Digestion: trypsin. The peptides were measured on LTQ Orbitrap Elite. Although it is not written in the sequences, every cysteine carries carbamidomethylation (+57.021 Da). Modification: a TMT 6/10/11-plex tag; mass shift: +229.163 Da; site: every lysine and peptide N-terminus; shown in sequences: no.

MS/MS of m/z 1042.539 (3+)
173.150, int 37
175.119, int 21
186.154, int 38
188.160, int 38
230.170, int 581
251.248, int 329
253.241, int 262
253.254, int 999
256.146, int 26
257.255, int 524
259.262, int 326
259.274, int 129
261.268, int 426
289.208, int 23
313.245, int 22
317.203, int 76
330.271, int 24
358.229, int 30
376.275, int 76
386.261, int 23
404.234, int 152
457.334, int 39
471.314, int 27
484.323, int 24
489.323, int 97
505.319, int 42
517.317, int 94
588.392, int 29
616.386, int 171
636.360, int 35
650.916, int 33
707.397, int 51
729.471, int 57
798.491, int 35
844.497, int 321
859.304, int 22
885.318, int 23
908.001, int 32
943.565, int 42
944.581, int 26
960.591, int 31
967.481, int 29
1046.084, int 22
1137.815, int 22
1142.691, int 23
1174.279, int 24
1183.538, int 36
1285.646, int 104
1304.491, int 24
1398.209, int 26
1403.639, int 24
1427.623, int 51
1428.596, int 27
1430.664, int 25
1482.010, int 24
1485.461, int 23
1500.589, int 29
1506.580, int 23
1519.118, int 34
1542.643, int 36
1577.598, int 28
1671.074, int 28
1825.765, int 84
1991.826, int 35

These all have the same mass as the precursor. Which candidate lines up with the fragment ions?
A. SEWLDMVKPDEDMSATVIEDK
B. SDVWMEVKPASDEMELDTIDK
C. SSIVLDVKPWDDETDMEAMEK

Answer: C, SSIVLDVKPWDDETDMEAMEK.

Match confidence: secure
Fragment matches:
y1: 376.275
y2: 505.319
y3: 636.360
y4: 707.397
y6: 967.481
y10: 1427.623
y11: 1542.643
y13: 1825.765
b1: 317.203
b2: 404.234
b3: 517.317
b4: 616.386
b5: 729.471
b6: 844.497
b7: 943.565
b8^2: 650.916
a1: 289.208
a3: 489.323
a4: 588.392
cleaved tag: 230.170